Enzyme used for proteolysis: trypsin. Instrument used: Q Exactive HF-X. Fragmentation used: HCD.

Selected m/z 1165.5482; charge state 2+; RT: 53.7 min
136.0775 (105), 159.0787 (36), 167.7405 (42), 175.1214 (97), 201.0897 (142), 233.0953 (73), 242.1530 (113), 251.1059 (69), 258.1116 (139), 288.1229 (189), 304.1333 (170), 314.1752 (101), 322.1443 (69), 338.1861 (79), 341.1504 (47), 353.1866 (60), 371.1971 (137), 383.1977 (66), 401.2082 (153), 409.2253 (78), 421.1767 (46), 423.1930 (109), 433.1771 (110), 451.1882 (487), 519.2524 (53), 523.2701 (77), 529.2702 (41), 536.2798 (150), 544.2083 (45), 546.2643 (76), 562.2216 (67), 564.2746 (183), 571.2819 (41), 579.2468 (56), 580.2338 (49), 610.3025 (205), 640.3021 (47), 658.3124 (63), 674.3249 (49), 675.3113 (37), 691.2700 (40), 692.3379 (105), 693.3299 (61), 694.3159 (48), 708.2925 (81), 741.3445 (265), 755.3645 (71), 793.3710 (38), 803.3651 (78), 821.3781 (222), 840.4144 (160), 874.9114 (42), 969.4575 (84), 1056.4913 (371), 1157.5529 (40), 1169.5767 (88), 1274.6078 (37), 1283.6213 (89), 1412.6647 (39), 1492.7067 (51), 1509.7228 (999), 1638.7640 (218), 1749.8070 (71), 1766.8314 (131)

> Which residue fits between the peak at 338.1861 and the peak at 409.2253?
The observed gap, 71.0392, agrees with the residue mass of alanine (A), 71.0371.

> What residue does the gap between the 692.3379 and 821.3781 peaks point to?
Spacing 129.0402 -> glutamate (E), residue mass 129.0426.

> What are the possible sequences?
YSAEIQEPENISEVMSNAYR
Reliability: 0.99

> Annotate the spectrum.
immonium Y at 136.0775, int. SA at 159.0787, y1 at 175.1214, int. AE at 201.0897, b2-H2O at 233.0953, int. IQ at 242.1530, b2 at 251.1059, int. QE at 258.1116, int. SAE at 288.1229, b3-H2O at 304.1333, int. AEI at 314.1752, b3 at 322.1443, y2 at 338.1861, int. PEN at 341.1504, int. EIQ-H2O at 353.1866, int. EIQ at 371.1971, int. SAEI at 401.2082, y3 at 409.2253, a4 at 423.1930, b4-H2O at 433.1771, b4 at 451.1882, y4 at 523.2701, a5 at 536.2798, b5-H2O at 546.2643, b5 at 564.2746, y5 at 610.3025, b6-H2O at 674.3249, b6-NH3 at 675.3113, b6 at 692.3379, y6 at 741.3445, y13++ at 755.3645, b7-H2O at 803.3651, b7 at 821.3781, y7 at 840.4144, y15-H2O++ at 874.9114, y8 at 969.4575, y9 at 1056.4913, y10 at 1169.5767, b11 at 1274.6078, y11 at 1283.6213, y12 at 1412.6647, y13-NH3 at 1492.7067, y13 at 1509.7228, y14 at 1638.7640, y15-NH3 at 1749.8070, y15 at 1766.8314

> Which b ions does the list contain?
b2, b3, b4, b5, b6, b7 and b11.

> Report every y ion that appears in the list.
y1, y2, y3, y4, y5, y6, y7, y8, y9, y10, y11, y12, y13, y14 and y15.

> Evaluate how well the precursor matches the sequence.
Referenced to the computed m/z of 1165.5339, the error is +12.3 ppm.